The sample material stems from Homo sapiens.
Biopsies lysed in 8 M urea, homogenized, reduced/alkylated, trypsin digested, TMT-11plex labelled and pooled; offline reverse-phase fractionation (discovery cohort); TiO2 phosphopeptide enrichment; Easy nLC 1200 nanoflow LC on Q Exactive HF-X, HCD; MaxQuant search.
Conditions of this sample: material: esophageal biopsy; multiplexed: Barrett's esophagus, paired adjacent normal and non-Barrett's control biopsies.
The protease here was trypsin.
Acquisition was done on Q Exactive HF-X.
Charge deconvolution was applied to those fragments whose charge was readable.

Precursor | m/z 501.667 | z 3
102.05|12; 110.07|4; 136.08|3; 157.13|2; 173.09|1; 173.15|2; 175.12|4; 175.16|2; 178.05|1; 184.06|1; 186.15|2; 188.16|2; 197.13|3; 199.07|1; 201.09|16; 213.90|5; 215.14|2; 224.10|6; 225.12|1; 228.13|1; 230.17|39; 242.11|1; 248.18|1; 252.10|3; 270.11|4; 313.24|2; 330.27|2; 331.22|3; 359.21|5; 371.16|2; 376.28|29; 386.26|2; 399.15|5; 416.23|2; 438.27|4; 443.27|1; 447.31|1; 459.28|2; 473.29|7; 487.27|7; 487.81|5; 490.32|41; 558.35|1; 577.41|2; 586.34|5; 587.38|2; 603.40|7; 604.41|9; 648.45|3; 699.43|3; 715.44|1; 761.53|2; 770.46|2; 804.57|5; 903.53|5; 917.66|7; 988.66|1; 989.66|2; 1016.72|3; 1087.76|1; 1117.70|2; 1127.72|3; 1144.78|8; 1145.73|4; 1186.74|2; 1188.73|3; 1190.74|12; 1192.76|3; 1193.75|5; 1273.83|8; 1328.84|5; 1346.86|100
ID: [TMT6plex]-EGAVLAK[TMT6plex]K[TMT6plex] 99%
Elemental formula: C60[13C]12H126N13[15N]3O17
Intensity explained: 30%
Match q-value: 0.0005
From protein: Sulfhydryl oxidase 1 (QSOX1, O00391)
Location: 380-387
Order not fixed by the main ion series: none
Peak labels: {"102.05": "imm(E)", "230.17": "whole tag", "331.22": "a1", "359.21": "b1", "376.28": "y1", "416.23": "b2", "459.28": "a3", "487.27": "b3", "558.35": "a4", "586.34": "b4", "699.43": "b5", "770.46": "b6", "804.57": "y3", "917.66": "y4", "1016.72": "y5", "1087.76": "y6", "1127.72": "b7", "1144.78": "y7"}